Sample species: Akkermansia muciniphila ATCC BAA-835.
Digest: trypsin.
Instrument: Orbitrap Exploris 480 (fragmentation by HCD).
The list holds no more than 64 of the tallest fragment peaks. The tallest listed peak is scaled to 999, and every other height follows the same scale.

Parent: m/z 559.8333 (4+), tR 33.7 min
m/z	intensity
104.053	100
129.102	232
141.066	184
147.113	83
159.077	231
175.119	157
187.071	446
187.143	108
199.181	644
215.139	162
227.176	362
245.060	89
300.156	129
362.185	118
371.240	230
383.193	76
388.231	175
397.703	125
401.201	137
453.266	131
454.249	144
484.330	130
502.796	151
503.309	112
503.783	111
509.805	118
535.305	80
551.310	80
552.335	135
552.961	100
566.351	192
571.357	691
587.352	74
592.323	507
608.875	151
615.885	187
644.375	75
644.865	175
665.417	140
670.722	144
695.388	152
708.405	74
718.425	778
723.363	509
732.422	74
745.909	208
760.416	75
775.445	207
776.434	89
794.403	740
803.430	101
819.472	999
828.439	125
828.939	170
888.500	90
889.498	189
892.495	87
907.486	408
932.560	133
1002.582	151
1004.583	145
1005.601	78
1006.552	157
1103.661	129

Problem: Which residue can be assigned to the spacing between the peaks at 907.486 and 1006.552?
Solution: The difference is 99.066, which corresponds to valine (V), residue mass 99.068.

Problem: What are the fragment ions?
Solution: y1 +R = 175.119 | y4 +TMK = 535.305 | y5 +G = 592.323 | y6 +M = 723.363 | y6^2 = 362.185 | y7 +A = 794.403 | y7^2 = 397.703 | y8 +L = 907.486 | y8^2 = 454.249 | y9 +V = 1006.552 | y9^2 = 503.783 | y16^2 = 828.439 | y17^2 +K = 892.495 | y19^3 +II = 670.722 | y20^3 +L = 708.405 | b2 +IL = 227.176 | b11^2 = 566.351 | b12^2 +V = 615.885 | b13^2 +V = 665.417 | a2 = 199.181 | Imm-M = 104.053 | y16^2+i = 828.939

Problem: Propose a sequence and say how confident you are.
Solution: ILIIKHGALGDVVLAMGTMKR (99%)
Probably mixed in: GEITFSLPVR (2+), giving b2 = 187.071 | b3 = 300.156 | y3 = 371.240 | b4 = 401.201 | y5 = 571.357 | y6 = 718.425 | y7 = 819.472 | y8 = 932.560